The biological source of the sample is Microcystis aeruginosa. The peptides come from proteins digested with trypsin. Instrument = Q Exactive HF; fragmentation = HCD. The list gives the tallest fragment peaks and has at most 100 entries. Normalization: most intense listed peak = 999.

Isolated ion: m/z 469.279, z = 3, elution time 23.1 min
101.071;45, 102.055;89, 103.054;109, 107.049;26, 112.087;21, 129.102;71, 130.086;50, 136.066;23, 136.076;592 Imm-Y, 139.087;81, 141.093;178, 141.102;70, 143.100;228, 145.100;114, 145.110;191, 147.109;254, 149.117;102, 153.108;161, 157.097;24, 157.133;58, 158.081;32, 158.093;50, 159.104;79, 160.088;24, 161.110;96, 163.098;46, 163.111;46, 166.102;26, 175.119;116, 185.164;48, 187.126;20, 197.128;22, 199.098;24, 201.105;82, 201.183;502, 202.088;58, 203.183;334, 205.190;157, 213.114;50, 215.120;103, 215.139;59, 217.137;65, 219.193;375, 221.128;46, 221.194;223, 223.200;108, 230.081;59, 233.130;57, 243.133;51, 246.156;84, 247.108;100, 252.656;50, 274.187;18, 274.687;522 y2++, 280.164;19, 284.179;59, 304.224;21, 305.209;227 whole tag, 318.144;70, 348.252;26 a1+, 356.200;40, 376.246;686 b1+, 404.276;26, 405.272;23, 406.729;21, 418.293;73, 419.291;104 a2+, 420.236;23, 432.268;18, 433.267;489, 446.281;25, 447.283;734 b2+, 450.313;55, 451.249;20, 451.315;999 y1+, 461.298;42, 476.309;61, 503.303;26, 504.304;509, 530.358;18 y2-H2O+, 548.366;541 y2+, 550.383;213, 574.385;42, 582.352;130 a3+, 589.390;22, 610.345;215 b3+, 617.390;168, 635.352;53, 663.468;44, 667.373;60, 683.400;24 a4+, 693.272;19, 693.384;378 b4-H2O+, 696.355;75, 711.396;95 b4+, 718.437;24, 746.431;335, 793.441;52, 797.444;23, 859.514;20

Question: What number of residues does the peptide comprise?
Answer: Its length is 7 residues.

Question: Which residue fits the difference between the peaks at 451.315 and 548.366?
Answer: The step is 97.051; proline (P) has residue mass 97.053 and matches it.

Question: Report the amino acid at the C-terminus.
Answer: K, that is, lysine.

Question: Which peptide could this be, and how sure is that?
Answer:
1. [+304.2054]-AAYTFPK[+304.2054] (confidence 95%)

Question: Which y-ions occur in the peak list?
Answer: y1 and y2.

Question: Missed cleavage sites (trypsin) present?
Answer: Missed sites: 0.

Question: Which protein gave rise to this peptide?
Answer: Bicarbonate transport system substrate-binding protein (MAE_19990, B0JXJ4), residues 191 to 197.